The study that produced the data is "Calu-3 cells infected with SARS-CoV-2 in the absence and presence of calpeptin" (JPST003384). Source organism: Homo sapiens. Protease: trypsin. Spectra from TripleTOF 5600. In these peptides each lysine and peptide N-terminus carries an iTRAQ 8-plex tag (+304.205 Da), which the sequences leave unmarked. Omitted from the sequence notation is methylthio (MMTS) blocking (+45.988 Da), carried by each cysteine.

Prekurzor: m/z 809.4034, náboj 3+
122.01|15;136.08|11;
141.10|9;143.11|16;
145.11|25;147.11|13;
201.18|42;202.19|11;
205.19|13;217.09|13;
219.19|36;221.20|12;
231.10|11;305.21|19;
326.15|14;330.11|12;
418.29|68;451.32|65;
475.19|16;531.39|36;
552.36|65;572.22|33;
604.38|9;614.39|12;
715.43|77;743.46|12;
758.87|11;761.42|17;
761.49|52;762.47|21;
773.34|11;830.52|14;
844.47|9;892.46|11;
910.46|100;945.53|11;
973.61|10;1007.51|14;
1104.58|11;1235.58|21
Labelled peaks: {"451.32": "y1 +K", "552.36": "y2 +T", "715.43": "y3 +Y", "844.47": "y4 +E", "945.53": "y5 +T", "758.87": "y10^2", "418.29": "b1 +L", "531.39": "b2 +L", "910.46": "b5 +TEC", "1007.51": "b6 +P", "1104.58": "b7 +P", "743.46": "b4-H2O", "892.46": "b5-H2O", "572.22": "internal PPMMD", "136.08": "immonium Y", "305.21": "whole tag"}
Plausible peptides:
1. LLTECPPMMDTEYTK - 99%
Mods: only the fixed ones; Formula: C91[13C]14H172N22[15N]2O32S4